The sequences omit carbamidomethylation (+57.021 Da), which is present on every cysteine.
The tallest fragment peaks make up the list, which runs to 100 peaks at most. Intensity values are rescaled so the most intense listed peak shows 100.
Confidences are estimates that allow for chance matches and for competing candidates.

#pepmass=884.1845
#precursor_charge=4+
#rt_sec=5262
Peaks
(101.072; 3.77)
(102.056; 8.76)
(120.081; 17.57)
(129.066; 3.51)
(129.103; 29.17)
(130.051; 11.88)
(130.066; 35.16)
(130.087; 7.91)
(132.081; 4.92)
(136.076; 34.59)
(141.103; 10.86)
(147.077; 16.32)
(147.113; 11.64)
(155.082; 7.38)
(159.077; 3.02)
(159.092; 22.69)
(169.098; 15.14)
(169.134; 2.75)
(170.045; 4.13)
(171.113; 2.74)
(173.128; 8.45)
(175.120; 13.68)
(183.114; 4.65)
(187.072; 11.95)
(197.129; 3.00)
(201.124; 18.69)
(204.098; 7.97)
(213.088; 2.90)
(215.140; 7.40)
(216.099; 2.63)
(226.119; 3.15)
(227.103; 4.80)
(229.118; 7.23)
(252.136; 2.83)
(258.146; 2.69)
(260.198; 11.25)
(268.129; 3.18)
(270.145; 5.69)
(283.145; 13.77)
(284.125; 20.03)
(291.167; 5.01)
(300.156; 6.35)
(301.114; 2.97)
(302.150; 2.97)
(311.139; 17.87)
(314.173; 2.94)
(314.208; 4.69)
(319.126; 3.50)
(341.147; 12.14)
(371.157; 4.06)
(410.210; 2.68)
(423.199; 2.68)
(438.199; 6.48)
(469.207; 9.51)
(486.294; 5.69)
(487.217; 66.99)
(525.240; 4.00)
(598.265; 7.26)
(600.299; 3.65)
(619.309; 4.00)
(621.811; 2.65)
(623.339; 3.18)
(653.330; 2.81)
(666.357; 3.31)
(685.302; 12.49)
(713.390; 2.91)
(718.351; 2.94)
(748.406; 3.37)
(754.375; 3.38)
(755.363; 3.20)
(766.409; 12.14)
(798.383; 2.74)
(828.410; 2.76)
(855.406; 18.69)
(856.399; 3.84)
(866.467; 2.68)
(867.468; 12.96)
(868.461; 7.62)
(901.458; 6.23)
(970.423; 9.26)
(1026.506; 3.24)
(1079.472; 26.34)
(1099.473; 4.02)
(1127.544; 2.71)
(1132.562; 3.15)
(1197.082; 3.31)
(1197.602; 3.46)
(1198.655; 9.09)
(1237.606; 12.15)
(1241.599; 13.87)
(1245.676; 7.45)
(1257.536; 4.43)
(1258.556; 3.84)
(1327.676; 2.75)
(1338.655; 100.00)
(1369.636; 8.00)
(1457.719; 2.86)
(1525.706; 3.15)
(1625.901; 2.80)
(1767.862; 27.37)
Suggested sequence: FYVDKITPASDIEVIDREGNEPATWSIPADGQ - strong
Matched intensity: 40%
From protein: Cadherin domain-containing protein (HMPREF9195_00103, A0AA87THL0)
Location: 315-346
Order not shown by the fragments: F1-Y2, P8-D11, I12-S26, P28-A29
What each peak is: immonium Q = 101.072 | immonium E = 102.056 | immonium F = 120.081 | y1-H2O = 129.066 | y1-NH3 = 130.051 | immonium Y = 136.076 | y1 = 147.077 | immonium W = 159.092 | y2-NH3 = 187.072 | y2 = 204.098 | internal TPA-H2O = 252.136 | internal TPA = 270.145 | a2 = 283.145 | internal PAD = 284.125 | y3-H2O = 301.114 | b2 = 311.139 | y3 = 319.126 | internal NEP = 341.147 | internal PASD = 371.157 | b3 = 410.210 | y5-H2O = 469.207 | y5 = 487.217 | b4 = 525.240 | y6 = 600.299 | b11²⁺ = 619.309 | b5 = 653.330 | b6-H2O = 748.406 | b6 = 766.409 | y8-H2O = 855.406 | b7 = 867.468 | b11 = 1237.606
Likely interfering peptide: EVGASVQTIYTIESAEDGLSYMER (3+, m/z 883.42): y1 = 175.120 | b2 = 229.118 | y4 = 598.265 | y5 = 685.302 | y6 = 798.383 | y9 = 1099.473 | y11 = 1257.536

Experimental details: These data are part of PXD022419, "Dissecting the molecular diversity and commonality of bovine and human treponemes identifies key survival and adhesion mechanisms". Recorded for this sample: organism: Treponema sp. T19; material: cell pellet. Peptides were generated by digestion with trypsin. MS instrument: Q Exactive.